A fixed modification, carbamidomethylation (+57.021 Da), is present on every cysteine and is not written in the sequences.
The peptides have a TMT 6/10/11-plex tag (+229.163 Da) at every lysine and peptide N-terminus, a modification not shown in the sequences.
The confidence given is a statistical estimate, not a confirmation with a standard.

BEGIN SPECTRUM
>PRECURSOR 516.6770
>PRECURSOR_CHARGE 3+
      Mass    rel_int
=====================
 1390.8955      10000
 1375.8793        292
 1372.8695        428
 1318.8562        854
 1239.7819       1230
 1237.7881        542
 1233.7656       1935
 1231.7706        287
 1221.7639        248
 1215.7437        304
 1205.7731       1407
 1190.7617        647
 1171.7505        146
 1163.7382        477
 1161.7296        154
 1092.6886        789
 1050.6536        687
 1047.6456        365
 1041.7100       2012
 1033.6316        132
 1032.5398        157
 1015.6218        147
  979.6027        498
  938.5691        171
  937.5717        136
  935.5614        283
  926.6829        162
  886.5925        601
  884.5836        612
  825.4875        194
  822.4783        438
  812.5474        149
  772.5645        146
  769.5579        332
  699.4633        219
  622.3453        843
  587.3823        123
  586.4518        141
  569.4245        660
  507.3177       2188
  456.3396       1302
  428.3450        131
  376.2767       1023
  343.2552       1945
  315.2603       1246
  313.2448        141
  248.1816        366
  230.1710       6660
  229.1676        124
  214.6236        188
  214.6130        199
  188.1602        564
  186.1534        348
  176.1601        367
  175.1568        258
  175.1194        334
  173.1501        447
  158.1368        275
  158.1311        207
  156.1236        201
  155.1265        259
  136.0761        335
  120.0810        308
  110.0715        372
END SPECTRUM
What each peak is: intact tag at 230.1710; y2 at 507.3177; b5 at 1041.7100; b1 at 343.2552; y6 at 1205.7731; b2 at 456.3396; a1 at 315.2603; y1 at 376.2767; y3 at 622.3453; y5 at 1092.6886; b3 at 569.4245; y4 at 979.6027; internal-LLKD at 699.4633; b4 at 926.6829; a2 at 428.3450
Likeliest peptide: LLLKDMK [firm]
PTMs: only the fixed ones
Molecular formula: C63[13C]12H133N12[15N]3O16S
Monoisotopic mass: 1547.0089 Da
Error: +0.2 ppm
Explained intensity: 43%
Bonds covered: 6 of 6
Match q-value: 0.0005
Source protein: Signal peptidase complex subunit 3 (SPCS3, P61009)
Organism: Homo sapiens
Measured neutral mass: 1547.009 Da

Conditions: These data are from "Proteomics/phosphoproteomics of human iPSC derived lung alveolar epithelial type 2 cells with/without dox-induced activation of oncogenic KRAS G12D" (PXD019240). Organism(s): Homo sapiens. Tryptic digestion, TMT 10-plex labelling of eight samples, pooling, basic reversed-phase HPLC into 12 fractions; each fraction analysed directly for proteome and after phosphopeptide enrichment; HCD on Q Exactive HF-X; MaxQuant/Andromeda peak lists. The sample: strain: iPSC line with NKX2-1 GFP and SFTPC tdTomato reporters; material: iPSC-derived alveolar epithelial type 2 cells; genotype: doxycycline-inducible KRAS G12D in AAVS1; extract: whole proteome; tmt mix: doxycycline vs vehicle. For digestion, trypsin was used. What were the spectra measured on? Q Exactive HF-X. Peaks come from MaxQuant's processed lists, in which most multiply charged fragments are given as 1+.